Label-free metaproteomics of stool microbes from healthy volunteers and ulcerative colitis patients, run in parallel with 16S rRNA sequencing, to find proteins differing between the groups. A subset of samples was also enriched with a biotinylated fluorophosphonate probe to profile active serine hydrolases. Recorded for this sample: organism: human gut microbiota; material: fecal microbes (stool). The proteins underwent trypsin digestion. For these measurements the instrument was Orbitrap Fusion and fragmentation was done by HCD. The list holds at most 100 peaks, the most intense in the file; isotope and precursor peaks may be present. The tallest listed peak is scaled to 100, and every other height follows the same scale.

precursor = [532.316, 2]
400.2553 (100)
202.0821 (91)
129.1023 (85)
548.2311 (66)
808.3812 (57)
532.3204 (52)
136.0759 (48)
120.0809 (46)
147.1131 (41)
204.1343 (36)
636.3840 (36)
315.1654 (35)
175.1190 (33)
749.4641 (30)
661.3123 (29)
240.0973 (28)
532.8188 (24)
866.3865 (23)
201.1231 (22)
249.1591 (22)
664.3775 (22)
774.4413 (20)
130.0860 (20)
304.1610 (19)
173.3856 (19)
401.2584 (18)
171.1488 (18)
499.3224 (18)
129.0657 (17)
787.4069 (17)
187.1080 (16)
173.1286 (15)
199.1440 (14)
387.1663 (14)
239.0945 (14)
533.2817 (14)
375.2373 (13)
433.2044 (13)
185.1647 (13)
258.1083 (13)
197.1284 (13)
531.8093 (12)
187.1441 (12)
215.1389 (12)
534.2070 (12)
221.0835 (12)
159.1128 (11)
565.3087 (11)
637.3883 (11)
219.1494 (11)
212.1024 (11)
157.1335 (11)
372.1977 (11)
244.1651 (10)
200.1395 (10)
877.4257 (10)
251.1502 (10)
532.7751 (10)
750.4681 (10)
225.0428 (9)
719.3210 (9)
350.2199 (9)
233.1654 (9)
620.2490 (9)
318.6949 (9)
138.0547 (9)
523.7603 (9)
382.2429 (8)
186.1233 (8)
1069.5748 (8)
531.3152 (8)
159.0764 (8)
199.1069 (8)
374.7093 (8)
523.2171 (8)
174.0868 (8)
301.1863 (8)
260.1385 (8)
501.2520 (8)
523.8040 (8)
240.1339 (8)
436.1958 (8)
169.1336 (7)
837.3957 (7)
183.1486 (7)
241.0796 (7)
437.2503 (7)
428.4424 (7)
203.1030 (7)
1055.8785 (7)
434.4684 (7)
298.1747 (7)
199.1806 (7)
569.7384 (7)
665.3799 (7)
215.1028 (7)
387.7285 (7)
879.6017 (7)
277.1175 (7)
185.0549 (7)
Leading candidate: SNIIHVPVGK
Confidence: near certain, 99%
Mods: none
Chemical formula: C48H82N14O13
Theoretical neutral mass: 1062.6186 Da
Explained intensity: 42%
Measured neutral mass: 1062.617 Da
Annotated peaks: 147.11: y1, 204.13: y2, 400.26: y4, 499.32: y5, 636.38: y6, 318.69: y6++, 749.46: y7, 375.24: y7++, 202.08: b2, 315.17: b3, 565.31: b5, 664.38: b6, 129.10: y1-H2O, 130.09: y1-NH3, 186.12: y2-H2O, 187.11: y2-NH3, 382.24: y4-H2O, 185.05: b2-NH3, 174.09: a2, 523.80: prec-NH3++, 532.32: prec++, 350.22: int IHV, 401.26: y4 isotope, 532.82: prec++ isotope, 637.39: y6 isotope, 665.38: b6 isotope, 750.47: y7 isotope